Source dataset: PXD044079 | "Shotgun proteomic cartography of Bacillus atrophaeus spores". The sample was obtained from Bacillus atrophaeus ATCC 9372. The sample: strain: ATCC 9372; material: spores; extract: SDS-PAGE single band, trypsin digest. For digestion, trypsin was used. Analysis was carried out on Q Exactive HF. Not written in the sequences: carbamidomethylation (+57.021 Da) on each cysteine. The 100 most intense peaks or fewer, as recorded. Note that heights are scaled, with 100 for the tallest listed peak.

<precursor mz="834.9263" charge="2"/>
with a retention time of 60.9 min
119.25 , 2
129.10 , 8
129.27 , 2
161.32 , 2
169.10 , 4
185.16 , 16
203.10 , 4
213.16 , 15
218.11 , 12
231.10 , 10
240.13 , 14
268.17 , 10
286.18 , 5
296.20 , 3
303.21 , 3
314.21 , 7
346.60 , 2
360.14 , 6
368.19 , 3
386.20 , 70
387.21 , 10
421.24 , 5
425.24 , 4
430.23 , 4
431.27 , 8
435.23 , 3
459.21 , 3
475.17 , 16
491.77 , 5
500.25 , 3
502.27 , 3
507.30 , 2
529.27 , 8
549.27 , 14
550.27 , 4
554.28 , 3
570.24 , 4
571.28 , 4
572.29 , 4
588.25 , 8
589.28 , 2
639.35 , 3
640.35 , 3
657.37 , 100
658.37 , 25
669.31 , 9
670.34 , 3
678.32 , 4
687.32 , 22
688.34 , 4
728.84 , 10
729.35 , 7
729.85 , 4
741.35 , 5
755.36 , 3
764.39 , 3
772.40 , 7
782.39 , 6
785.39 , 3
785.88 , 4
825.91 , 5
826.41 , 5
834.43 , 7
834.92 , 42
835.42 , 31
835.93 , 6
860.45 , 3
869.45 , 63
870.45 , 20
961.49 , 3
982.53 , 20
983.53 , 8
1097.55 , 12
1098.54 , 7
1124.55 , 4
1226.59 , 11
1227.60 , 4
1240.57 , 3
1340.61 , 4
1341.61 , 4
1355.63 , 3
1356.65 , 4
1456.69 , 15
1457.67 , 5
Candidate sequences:
- VLTEEDLPDPEQRK, probability 0.99
Mods: none | Calculated monoisotopic mass: 1667.8366 Da | Mass error: +0.8 ppm | Bonds covered: 11 of 13 | From protein: Germination protease (gpr, A0ABM5LZ34) | Position in protein: 285-298 | Order taken from the database: P10-E11, R13-K14
Annotated peaks: y5 at 657.37 | y7 at 869.45 | prec++ at 834.92 | prec++ isotope at 835.42 | y5 isotope at 658.37 | b6 at 687.32 | y8 at 982.53 | y7 isotope at 870.45 | a2 at 185.16 | int. TEED at 475.17 | b2 at 213.16 | y12 at 1456.69 | y9 at 1097.55 | y10 at 1226.59 | int. TE at 231.10 | y12++ at 728.84 | b6-H2O at 669.31 | y3 at 431.27 | y8 isotope at 983.53 | y1-H2O at 129.10 | y12++ isotope at 729.35 | y6 at 772.40 | b3 at 314.21 | b7-H2O at 782.39 | int. TEE at 360.14 | prec++ 2nd isotope at 835.93 | prec-H2O++ at 825.91 | y8++ at 491.77 | prec-H2O++ isotope at 826.41 | y10 isotope at 1227.60 | b5 at 572.29 | y13++ isotope at 785.88 | int. TE-CO at 203.10 | y12++ 2nd isotope at 729.85 | y11++ at 678.32 | b4-H2O at 425.24 | b5-H2O at 554.28 | y13++ at 785.39 | b3-H2O at 296.20 | y2 at 303.21 | y7++ at 435.23 | y6-NH3 at 755.36 | y5-H2O at 639.35 | y5-NH3 at 640.35